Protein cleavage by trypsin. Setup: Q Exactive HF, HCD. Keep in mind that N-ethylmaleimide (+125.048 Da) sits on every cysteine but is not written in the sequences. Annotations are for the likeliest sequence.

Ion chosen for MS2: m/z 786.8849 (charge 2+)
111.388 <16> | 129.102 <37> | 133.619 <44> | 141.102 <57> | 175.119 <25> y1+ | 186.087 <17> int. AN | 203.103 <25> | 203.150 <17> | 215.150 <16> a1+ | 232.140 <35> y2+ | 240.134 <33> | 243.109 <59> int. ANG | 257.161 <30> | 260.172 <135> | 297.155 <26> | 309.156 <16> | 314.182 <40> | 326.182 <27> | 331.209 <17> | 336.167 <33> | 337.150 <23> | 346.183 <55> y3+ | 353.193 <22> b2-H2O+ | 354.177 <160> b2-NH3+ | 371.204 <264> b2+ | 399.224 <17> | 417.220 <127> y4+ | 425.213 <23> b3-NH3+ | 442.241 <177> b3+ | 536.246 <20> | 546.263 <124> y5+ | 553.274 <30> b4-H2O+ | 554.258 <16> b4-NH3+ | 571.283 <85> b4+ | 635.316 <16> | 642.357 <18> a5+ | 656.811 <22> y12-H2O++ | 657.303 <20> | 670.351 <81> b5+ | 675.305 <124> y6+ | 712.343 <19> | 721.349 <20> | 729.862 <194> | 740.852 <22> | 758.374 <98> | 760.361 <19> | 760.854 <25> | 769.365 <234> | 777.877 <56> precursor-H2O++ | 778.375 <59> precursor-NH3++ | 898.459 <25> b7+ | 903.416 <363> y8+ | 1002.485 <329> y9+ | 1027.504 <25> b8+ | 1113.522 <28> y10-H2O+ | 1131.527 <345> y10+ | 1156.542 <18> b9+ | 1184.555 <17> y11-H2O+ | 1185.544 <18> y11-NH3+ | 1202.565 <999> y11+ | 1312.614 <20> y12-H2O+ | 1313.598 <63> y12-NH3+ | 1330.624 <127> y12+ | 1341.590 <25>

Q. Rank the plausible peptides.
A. K[+114.0429]QAEVDLEEANGR
Confidence in the match: 0.99

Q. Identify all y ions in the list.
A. y1, y2, y3, y4, y5, y6, y8, y9, y10, y11 and y12.